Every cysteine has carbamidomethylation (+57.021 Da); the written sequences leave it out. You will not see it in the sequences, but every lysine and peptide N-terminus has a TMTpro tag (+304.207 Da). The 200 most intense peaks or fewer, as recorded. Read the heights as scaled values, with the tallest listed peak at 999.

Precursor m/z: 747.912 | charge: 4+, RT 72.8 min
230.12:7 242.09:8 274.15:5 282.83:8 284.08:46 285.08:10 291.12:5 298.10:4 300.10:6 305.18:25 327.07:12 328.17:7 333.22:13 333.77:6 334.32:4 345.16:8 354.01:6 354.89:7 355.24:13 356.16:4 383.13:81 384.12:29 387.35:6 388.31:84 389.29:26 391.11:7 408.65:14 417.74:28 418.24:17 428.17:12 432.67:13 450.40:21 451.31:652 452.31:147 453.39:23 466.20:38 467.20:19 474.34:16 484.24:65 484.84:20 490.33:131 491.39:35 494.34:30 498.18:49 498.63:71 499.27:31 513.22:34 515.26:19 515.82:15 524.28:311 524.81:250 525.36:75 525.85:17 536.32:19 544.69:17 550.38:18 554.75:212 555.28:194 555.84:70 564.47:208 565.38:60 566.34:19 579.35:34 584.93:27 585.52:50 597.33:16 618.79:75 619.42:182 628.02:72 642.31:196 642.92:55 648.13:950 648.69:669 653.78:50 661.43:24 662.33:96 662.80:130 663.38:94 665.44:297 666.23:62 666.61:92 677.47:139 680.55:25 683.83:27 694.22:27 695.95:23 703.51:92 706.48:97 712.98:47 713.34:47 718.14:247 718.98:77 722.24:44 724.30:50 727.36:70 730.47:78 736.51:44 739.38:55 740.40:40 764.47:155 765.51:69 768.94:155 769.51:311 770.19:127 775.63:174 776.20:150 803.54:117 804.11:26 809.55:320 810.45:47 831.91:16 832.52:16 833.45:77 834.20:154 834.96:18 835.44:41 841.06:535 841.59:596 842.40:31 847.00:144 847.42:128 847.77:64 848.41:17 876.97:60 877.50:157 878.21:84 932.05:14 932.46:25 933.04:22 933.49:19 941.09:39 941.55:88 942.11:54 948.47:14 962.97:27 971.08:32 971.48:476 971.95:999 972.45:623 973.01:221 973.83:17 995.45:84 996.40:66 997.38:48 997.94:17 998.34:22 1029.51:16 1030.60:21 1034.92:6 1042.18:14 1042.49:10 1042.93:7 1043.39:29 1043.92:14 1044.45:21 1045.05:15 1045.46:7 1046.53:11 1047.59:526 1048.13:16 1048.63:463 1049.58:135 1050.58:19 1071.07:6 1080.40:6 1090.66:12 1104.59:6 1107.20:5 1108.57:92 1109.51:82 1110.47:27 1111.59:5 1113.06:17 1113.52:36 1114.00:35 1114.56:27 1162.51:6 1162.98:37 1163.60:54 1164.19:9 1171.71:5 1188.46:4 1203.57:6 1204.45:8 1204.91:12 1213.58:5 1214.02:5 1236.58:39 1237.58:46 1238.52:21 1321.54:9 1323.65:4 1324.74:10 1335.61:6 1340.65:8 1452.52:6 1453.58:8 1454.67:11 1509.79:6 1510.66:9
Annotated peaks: y1 = 451.31, y1 iso1 = 452.31, y7(2+) = 524.28, b7(2+) = 554.75, y2 = 564.47, y2 iso1 = 565.38, b9(2+) = 662.80, y3 = 665.44, y4 = 764.47, y4 iso1 = 765.51, y9(2+) = 768.94, b5 = 809.55, b5 iso1 = 810.45, y10(2+) = 833.45, y11(2+) = 877.50, y12(2+) = 941.55, b12(2+) = 971.95, b6 = 995.45, b6 iso1 = 996.40, y7-NH3 = 1030.60, y7 = 1047.59, b7 = 1108.57, b7 iso1 = 1109.51, b8 = 1236.58
Assignment: CASGEWLQSEGKPGEVTLK
Estimated confidence: very high, 99%
Formula: C113[13C]21H217N27[15N]6O40S
Share of listed intensity explained: 30%
Bonds covered: 11 of 18
Neutral mass: 2987.619 Da

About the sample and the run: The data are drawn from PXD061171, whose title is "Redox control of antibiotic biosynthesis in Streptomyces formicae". The sample derives from Streptomyces formicae. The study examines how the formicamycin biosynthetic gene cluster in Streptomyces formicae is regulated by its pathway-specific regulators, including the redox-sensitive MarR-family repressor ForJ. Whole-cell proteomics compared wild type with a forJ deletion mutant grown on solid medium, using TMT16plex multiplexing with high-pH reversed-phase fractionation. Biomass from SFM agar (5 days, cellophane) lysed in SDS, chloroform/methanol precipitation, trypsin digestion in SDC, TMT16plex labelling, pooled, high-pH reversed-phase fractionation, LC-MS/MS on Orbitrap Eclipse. Experimental condition: material: whole-cell biomass; medium: SFM agar; time: 5 days growth. Digested with trypsin. Run on Orbitrap Eclipse, fragmented with CID. Fragment tolerance: 0.5 m/z.